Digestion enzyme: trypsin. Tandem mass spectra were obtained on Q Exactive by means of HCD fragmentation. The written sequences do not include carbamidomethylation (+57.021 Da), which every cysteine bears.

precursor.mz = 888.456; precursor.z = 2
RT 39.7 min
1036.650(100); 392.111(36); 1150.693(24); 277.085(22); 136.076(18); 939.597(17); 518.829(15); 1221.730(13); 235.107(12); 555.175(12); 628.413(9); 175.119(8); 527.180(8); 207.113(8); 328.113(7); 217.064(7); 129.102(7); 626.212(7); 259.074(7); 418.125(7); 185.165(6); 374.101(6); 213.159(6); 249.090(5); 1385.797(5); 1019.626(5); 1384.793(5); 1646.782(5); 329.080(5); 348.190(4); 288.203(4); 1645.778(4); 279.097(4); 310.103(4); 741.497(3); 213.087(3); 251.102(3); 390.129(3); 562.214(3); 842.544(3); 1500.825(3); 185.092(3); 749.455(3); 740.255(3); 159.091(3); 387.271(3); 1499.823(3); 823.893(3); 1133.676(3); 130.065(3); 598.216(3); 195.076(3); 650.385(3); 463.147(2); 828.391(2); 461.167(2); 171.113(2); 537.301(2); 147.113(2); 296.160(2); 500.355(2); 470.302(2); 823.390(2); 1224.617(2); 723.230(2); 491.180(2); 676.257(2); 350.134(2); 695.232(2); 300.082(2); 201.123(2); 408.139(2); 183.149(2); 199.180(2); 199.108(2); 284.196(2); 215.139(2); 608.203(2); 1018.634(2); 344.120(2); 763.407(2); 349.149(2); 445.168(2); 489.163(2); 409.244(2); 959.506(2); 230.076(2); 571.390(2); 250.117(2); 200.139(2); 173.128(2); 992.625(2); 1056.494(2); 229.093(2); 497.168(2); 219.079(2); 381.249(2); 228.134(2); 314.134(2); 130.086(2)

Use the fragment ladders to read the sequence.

For precursor m/z 888.456 and charge 2+: neutral mass 1774.897 Da.

y ladder as read from the C-terminus, with water plus a proton (19.018) as the base:
y1 175.119: +156.101 = R
y2 288.203: +113.084 = L/I
y3 387.271: +99.068 = V
y4 500.355: +113.084 = L/I
y5 571.390: +71.035 = A
y6 628.413: +57.023 = G
y7 741.497: +113.084 = L/I
y8 842.544: +101.047 = T
y9 939.597: +97.053 = P
y10 1036.650: +97.053 = P
y11 1150.693: +114.043 = N
y12 1221.730: +71.037 = A
y13 1384.793: +163.063 = Y
y14 1499.823: +115.030 = D
The whole peptide (MH+) lies 276.08 above the last y ion, matching perhaps E + M(+15.99) (order unknown)

Series: b; read from: N-terminus; start: a proton (1.007):
b2 277.085: +276.078 = perhaps E + M(+15.99) (order unknown)
b3 392.111: +115.026 = D
b4 555.175: +163.064 = Y
b5 626.212: +71.037 = A
b6 740.255: +114.043 = N

The steps fix <276.078>DYANPPTLGALVLR, where a mass stands for residues that they leave open. Read L as L or I.

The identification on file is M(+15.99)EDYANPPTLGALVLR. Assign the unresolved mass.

276.078 = M(+15.99)E (calculated 276.078)
Whole peptide: calculated 1774.892 Da, measured 1774.897.

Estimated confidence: near certain
Marked peaks:
1036.650	y10+
392.111	b3+
1150.693	y11+
277.085	b2+
136.076	immonium Y
939.597	y9+
518.829	y10++
1221.730	y12+
235.107	internal-YA
555.175	b4+
628.413	y6+
175.119	y1+
527.180	a4+
207.113	internal-YA-CO
328.113	b3-CH4SO+
626.212	b5+
259.074	b2-H2O+
185.165	internal-LV-CO
374.101	b3-H2O+
213.159	internal-LV
249.090	a2+
1385.797	y13+ isotope
1019.626	y10-NH3+
1384.793	y13+
288.203	y2+
279.097	internal-DY
741.497	y7+
213.087	b2-CH4SO+
251.102	internal-DY-CO
390.129	internal-EDY-H2O
562.214	b5-CH4SO+
842.544	y8+
1500.825	y14+ isotope
740.255	b6+
387.271	y3+
1499.823	y14+
1133.676	y11-NH3+
598.216	a5+
171.113	internal-LG
537.301	internal-PPTLGA
296.160	internal-PPT
500.355	y4+
470.302	y9++
723.230	b6-NH3+
491.180	b4-CH4SO+
676.257	b6-CH4SO+
350.134	internal-DYA
408.139	internal-EDY
199.108	internal-PT
284.196	internal-ALV
215.139	internal-TL
608.203	b5-H2O+
1018.634	y10-H2O+
349.149	internal-YAN
409.244	internal-PPTL
571.390	y5+